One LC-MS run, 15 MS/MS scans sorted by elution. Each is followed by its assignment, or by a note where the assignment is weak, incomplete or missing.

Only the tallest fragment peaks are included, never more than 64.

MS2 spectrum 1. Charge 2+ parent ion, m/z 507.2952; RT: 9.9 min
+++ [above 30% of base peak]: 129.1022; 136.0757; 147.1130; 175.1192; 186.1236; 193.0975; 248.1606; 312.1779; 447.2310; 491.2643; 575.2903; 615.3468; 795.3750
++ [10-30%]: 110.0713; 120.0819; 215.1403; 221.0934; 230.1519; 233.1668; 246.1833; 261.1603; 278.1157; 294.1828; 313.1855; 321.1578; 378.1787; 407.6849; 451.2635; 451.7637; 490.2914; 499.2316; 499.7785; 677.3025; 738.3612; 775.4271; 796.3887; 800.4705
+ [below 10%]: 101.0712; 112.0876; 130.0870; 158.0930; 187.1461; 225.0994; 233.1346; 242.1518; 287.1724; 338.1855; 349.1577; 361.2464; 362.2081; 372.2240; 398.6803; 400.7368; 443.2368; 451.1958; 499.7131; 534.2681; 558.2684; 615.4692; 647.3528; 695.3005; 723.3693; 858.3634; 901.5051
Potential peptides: no reliable match

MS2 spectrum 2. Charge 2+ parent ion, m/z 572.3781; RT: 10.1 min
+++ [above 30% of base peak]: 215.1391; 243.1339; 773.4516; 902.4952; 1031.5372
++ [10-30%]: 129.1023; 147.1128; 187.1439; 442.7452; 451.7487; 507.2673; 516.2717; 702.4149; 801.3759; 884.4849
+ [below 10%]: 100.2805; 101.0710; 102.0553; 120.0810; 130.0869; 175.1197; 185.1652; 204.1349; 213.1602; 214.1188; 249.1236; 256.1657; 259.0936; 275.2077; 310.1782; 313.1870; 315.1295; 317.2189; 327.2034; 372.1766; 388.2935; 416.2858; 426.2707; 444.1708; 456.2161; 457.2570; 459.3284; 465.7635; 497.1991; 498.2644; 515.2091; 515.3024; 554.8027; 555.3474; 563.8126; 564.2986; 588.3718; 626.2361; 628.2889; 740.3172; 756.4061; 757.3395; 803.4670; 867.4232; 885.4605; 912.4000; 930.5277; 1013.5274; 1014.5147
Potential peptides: unassigned
A peptide near this m/z would explain some peaks: IEEANEALKK (2+), giving y1 147.1128, b2 243.1339, y2 275.2077, b3 372.1766, y3 388.2935, y4 459.3284, y5 588.3718, y6 702.4149, b7 757.3395, y7 773.4516, y8 902.4952, y9 1031.5372

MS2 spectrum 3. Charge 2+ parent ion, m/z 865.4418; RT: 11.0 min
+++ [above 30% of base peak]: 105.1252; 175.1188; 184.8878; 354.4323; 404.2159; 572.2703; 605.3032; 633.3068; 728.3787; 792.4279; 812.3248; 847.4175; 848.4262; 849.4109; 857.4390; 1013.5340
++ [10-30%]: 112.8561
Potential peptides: no peptide assigned

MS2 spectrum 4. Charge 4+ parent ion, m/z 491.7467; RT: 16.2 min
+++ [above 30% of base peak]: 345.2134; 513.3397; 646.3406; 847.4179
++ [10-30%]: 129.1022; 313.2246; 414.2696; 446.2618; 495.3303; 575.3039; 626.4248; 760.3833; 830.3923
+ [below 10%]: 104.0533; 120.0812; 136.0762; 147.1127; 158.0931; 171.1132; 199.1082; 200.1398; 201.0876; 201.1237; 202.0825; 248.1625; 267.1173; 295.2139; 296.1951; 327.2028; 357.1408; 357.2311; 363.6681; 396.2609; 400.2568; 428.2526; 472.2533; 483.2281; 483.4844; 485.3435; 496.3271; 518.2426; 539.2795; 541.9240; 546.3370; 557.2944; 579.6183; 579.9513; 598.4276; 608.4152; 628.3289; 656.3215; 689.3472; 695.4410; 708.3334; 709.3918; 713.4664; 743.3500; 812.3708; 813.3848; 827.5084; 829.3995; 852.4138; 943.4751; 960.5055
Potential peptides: {"NLLAHNDENSFYDKKR": "more likely than not, 65%", "something else": "less likely, 35%"}
Peak assignments:
mz,ion
546.3370,y4
709.3918,y5
472.2533,y7(2+)
708.3334,y11(2+)
518.2426,y12(3+)
812.3708,y13(2+)
541.9240,y13(3+)
579.6183,y14(3+)
158.0931,y1-17
646.3406,b6-17
760.3833,b7-18
200.1398,a2
313.2246,a3
120.0812,F immonium
136.0762,Y immonium
579.9513,y14(3+) iso1
Further peaks fit a co-eluting peptide: KAITVISNAETPTK (3+), giving y1 147.1127, y2 248.1625, y3 345.2134, b4 414.2696, y4 446.2618, b5 513.3397, y5 575.3039, b6 626.4248, y8 847.4179, y9 960.5055

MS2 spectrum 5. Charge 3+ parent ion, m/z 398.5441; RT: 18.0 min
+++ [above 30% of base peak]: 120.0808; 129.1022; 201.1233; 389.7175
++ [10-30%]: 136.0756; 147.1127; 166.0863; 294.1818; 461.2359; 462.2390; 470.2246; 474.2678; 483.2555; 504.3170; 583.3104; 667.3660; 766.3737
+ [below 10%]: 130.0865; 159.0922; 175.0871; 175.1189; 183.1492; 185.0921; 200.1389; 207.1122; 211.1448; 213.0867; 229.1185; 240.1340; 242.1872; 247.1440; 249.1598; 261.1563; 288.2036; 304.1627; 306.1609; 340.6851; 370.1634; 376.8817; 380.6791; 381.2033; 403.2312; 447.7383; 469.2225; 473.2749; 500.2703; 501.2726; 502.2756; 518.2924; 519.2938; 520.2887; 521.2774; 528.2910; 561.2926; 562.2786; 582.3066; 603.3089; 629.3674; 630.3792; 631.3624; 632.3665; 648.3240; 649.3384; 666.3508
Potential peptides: {"DLAKYEAVER": "almost certain, 99%"}
Peak assignments:
mz,ion
175.1189,y1
304.1627,y2
403.2312,y3
474.2678,y4
603.3089,y5
766.3737,y6
447.7383,y7(2+)
483.2555,y8(2+)
229.1185,b2
201.1233,a2
136.0756,Y immonium

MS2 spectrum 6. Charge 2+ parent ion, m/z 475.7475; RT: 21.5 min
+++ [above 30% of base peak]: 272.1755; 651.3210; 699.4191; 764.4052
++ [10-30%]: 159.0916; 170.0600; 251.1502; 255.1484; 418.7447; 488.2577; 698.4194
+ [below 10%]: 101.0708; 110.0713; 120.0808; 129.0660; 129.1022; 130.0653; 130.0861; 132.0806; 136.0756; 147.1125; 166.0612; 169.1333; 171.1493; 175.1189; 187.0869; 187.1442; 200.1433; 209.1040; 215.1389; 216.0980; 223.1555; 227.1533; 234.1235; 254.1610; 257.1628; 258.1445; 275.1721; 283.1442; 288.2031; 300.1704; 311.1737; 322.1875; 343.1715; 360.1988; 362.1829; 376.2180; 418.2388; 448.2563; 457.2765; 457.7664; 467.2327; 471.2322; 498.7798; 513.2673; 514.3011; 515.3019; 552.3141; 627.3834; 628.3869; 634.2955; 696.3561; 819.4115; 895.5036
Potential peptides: no peptide assigned

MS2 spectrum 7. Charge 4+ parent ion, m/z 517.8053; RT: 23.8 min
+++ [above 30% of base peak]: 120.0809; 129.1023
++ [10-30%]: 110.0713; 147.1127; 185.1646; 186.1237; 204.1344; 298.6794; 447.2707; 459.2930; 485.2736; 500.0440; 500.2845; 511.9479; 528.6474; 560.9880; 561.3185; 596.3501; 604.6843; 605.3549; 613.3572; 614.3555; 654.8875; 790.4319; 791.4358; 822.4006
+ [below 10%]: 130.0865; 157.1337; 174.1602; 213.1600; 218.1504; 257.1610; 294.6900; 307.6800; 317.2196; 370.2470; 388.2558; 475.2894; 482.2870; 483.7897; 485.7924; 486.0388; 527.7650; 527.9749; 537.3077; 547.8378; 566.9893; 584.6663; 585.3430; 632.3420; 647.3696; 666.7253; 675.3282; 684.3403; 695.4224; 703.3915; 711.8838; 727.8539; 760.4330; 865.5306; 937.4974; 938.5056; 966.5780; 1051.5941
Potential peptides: no confident match

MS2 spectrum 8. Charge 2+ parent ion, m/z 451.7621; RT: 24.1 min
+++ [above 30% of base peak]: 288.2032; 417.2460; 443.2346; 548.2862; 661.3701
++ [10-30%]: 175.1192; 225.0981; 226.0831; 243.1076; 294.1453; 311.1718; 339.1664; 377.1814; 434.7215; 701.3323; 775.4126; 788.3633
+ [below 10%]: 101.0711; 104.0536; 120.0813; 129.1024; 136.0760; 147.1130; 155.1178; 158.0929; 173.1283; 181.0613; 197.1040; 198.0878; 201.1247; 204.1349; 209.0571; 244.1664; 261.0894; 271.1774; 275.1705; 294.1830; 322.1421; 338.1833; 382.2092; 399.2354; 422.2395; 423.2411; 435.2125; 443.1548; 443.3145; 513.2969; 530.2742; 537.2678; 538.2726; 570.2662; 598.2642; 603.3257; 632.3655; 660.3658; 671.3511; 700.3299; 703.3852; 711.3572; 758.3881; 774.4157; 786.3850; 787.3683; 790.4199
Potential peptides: unidentified

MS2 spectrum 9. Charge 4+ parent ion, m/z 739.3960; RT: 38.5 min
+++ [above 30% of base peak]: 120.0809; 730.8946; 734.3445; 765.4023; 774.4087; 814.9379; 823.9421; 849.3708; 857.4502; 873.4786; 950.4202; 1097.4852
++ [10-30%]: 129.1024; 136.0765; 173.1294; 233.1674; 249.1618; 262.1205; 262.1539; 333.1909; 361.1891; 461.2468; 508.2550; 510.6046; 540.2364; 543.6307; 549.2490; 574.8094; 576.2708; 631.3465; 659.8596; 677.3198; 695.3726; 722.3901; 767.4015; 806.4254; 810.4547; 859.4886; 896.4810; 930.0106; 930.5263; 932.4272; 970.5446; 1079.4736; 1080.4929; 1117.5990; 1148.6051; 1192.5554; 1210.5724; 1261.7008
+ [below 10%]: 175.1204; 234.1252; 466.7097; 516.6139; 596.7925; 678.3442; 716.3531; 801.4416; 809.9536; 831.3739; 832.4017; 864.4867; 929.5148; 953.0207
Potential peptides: no confident match

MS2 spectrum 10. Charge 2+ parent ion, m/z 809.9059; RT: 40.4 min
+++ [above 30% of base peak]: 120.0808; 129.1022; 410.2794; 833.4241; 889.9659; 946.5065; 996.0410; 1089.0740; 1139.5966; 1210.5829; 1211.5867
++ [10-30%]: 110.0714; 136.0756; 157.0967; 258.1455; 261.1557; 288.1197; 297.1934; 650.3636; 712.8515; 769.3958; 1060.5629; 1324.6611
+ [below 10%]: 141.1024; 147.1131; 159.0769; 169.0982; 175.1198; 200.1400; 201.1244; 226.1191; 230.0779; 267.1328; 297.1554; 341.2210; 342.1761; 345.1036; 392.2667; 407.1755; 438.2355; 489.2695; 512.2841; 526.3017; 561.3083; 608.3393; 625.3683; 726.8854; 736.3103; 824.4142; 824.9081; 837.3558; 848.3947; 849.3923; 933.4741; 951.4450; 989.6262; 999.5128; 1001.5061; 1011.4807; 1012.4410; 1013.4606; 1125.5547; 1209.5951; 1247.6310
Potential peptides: not identified

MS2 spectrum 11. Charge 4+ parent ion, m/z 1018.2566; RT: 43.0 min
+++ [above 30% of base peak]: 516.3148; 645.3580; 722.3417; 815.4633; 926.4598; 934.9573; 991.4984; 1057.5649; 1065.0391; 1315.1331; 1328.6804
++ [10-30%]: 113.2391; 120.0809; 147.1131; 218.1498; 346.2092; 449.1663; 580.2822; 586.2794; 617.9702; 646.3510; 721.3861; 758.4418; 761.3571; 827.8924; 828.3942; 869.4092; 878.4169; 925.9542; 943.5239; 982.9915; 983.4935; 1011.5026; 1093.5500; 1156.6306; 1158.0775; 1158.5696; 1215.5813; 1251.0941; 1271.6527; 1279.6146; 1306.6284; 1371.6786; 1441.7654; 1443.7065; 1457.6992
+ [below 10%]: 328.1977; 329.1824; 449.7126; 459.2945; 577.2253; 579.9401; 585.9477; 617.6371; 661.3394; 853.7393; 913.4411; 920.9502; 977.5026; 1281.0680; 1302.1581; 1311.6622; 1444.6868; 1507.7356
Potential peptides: not identified

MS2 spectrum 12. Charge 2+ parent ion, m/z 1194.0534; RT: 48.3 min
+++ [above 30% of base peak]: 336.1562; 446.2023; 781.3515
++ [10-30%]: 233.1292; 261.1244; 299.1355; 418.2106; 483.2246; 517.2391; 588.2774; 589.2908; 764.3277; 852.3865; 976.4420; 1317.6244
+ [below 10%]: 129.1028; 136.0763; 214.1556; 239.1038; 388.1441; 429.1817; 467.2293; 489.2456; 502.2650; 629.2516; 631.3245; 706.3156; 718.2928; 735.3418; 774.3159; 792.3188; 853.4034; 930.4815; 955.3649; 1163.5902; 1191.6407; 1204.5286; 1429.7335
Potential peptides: no confident match

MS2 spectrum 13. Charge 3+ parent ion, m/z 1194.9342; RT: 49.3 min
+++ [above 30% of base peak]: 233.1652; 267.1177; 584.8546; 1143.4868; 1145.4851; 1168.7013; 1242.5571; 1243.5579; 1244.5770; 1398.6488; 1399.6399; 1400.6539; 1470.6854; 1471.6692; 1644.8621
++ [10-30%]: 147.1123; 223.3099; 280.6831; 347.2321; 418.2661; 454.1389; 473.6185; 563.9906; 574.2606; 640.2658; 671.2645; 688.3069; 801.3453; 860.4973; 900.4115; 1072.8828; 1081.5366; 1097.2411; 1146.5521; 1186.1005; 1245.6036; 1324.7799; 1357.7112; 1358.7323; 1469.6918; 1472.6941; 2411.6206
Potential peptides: none found

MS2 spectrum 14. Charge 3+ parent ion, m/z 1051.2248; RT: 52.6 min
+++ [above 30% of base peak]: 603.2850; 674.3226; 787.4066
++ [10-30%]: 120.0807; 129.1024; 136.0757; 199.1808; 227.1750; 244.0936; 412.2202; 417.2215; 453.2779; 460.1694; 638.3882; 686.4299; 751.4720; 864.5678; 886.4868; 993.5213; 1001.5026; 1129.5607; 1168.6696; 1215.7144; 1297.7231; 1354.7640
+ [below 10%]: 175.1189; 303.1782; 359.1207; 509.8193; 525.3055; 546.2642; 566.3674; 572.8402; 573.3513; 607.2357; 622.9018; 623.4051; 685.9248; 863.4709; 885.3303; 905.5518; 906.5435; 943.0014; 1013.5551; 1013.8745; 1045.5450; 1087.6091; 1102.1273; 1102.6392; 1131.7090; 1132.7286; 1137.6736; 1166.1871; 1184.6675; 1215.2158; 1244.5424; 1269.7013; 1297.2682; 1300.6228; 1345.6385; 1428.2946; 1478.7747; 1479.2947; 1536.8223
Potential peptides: no confident match
A peptide near this m/z would explain some peaks: LLPADKILPVAISGVIGYTHLTGVYDFTDQDVIAGENQR (4+), giving y1 175.1189, b2 227.1750, y2 303.1782, y3 417.2215, y4 546.2642, y5 603.2850, b6 638.3882, y6 674.3226, b7 751.4720, y7 787.4066, y9 1001.5026, y10 1129.5607, b11 1131.7090, y12 1345.6385

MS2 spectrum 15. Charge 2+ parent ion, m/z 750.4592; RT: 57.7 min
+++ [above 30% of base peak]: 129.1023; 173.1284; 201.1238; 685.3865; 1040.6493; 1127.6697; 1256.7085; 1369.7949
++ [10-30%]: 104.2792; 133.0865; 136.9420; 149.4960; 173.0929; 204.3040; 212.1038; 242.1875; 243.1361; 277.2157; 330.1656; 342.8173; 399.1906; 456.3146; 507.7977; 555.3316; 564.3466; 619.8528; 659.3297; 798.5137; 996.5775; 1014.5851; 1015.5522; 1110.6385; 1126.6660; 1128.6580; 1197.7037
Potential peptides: unidentified

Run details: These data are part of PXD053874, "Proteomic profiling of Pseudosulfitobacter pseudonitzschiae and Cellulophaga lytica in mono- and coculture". Species listed for the study: Cellulophaga lytica and Pseudosulfitobacter pseudonitzschiae. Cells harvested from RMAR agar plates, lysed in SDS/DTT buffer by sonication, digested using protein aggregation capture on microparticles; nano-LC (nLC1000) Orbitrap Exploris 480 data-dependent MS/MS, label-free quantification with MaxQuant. Sample conditions: material: cells from agar colonies; medium: RMAR agar (1.2% agar). Protein digestion was performed with trypsin. The measurements used Orbitrap Exploris 480 as the mass spectrometer and HCD for fragmentation.